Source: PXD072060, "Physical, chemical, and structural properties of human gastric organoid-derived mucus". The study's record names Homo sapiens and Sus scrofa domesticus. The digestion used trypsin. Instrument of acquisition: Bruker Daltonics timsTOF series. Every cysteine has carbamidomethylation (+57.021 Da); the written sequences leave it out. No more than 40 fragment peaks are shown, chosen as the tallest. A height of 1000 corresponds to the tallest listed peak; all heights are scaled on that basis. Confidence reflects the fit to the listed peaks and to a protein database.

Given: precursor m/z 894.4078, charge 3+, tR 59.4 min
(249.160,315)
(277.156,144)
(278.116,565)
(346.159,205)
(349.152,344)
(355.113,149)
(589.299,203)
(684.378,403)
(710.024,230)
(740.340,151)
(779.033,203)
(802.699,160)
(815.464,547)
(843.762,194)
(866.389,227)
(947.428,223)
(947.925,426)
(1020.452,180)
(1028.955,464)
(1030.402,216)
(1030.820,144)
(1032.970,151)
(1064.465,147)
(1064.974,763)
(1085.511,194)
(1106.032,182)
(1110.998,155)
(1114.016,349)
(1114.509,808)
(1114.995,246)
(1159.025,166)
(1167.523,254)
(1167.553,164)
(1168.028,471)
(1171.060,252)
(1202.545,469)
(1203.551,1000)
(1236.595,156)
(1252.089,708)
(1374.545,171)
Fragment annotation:
mz,ion
249.160,a2
277.156,b2
278.116,y2
349.152,y3
589.299,b6
684.378,b7-H2O
815.464,b8
1085.511,b19²⁺
1202.545,b21²⁺
1236.595,b11
1252.089,b22²⁺
Interpretation: LYPAGSIIYEETDLSGHCYYAVC
Match probability: 0.90
Modifications: only the fixed ones; Monoisotopic mass: 2680.1825 Da; Precursor error: +7.1 ppm; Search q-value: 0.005; Neutral mass: 2680.202 Da; Order taken from the database: L1-Y2, P3-S6, Y9-E11, T12-Y19